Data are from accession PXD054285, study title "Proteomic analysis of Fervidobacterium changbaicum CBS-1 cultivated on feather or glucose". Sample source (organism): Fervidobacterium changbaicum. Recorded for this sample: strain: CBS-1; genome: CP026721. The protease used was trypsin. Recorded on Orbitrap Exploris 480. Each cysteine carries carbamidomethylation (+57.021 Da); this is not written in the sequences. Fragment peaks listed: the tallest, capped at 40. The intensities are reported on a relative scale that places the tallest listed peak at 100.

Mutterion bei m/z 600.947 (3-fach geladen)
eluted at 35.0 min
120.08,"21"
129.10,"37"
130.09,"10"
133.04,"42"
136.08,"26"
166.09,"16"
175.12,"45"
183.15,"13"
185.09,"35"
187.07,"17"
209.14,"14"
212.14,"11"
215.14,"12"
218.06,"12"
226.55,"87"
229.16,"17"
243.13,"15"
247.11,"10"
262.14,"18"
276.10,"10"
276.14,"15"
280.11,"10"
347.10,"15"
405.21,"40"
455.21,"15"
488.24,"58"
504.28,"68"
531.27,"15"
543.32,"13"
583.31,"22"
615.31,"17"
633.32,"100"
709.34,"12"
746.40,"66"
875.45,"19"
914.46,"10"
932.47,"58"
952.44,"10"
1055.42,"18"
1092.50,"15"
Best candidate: M(+15.99)KFQGTCGEIEVTER
Conf.: confident
Modifications: oxidation on M1 | Bonds covered: 9 of 14 | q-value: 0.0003 | From protein: Asp23/Gls24 family envelope stress response protein (CBS1_01495, A0AAE5X9X0) | Measured neutral mass: 1799.819 Da | Termini: one end was not made by the enzyme
Fragment ions:
120.08,"21" = immonium F
129.10,"37" = unknown
130.09,"10" = unknown
133.04,"42" = immonium C(cam)
136.08,"26" = unknown
166.09,"16" = unknown
175.12,"45" = y1
183.15,"13" = unknown
185.09,"35" = unknown
187.07,"17" = internal GE
209.14,"14" = unknown
212.14,"11" = b2-CH4SO
215.14,"12" = internal EI-CO
218.06,"12" = internal CG
226.55,"87" = unknown
229.16,"17" = unknown
243.13,"15" = internal EI
247.11,"10" = unknown
262.14,"18" = unknown
276.10,"10" = unknown
276.14,"15" = b2
280.11,"10" = unknown
347.10,"15" = internal CGE
405.21,"40" = y3
455.21,"15" = unknown
488.24,"58" = unknown
504.28,"68" = y4
531.27,"15" = unknown
543.32,"13" = unknown
583.31,"22" = unknown
615.31,"17" = y5-H2O
633.32,"100" = y5
709.34,"12" = b6
746.40,"66" = y6
875.45,"19" = y7
914.46,"10" = y8-H2O
932.47,"58" = y8
952.44,"10" = unknown
1055.42,"18" = b9
1092.50,"15" = y9